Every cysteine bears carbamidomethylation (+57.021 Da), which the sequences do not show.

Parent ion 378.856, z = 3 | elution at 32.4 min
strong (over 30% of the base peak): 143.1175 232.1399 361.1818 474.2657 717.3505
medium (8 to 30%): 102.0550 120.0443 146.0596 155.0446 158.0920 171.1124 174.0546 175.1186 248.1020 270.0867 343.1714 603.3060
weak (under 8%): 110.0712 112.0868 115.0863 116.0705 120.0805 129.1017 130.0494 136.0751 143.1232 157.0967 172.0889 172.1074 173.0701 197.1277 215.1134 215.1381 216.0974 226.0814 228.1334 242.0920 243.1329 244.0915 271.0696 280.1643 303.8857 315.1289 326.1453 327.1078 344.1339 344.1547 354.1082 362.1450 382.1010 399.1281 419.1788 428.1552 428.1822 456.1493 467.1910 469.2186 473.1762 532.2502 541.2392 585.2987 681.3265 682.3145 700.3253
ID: AVGW(kyn)NELEGR
Match probability: 90%
Close rivals: none close
PTMs: oxidation to kynurenine on W4
Chemical formula: C48H75N15O17
Calculated monoisotopic mass: 1133.5465 Da
Intensity explained: 75%
Cleavages seen: 8 of 9
Taxon: Homo sapiens
Precursor neutral mass: 1133.546 Da
Residues the ladder does not order: A1-V2
Labelled peaks:
  102.0550 imm. E
  112.0868 imm. R-NH3
  129.1017 internal VG-CO
  143.1175 a2
  157.0967 internal VG
  158.0920 y1-NH3
  171.1124 b2
  172.0889 y3-H2O++
  175.1186 y1
  215.1134 y2-NH3
  215.1381 internal EL-CO
  216.0974 internal NE-CO
  226.0814 internal NE-H2O
  228.1334 b3
  232.1399 y2
  243.1329 internal EL
  244.0915 internal NE
  248.1020 internal GW(kyn)
  343.1714 y3-H2O
  344.1547 y3-NH3
  361.1818 y3
  362.1450 internal GW(kyn)N
  474.2657 y4
  532.2502 b5
  585.2987 y5-H2O
  603.3060 y5
  700.3253 y6-NH3
  717.3505 y6

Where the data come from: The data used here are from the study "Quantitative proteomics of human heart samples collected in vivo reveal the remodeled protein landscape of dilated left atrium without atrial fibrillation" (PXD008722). Species: Homo sapiens. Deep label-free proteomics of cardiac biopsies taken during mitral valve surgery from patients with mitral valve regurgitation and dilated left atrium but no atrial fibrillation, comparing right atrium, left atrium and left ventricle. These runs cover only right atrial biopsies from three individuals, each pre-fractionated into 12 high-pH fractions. Sample conditions: material: right atrium biopsy; clinical group: mitral valve regurgitation; fraction: 12. The peptides result from digestion with trypsin. Acquired on Q Exactive with HCD.